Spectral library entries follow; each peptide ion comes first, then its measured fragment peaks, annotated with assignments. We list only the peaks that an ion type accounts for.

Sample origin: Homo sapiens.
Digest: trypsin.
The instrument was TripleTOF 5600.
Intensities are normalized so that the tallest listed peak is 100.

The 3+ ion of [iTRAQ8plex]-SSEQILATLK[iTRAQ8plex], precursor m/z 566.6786
173.092 6 internal-AT
185.128 4 internal-LA
305.211 10 intact tag
392.241 15 b(1)
451.318 81 y(1)
461.266 8 b(2)-H2O
479.274 7 b(2)
564.406 31 y(2)
590.313 6 b(3)-H2O
608.320 22 b(3)
665.447 19 y(3)
708.381 9 a(4)
718.479 11 y(4)-H2O
736.374 100 b(4)
736.489 16 y(4)
831.564 4 y(5)-H2O
849.461 36 b(5)
849.576 4 y(5)
945.524 2 b(6)-NH3
962.541 4 b(6)
962.639 1 y(6)
1116.601 4 b(8)-H2O
1117.587 2 b(8)-NH3
Confidence in the match: 0.99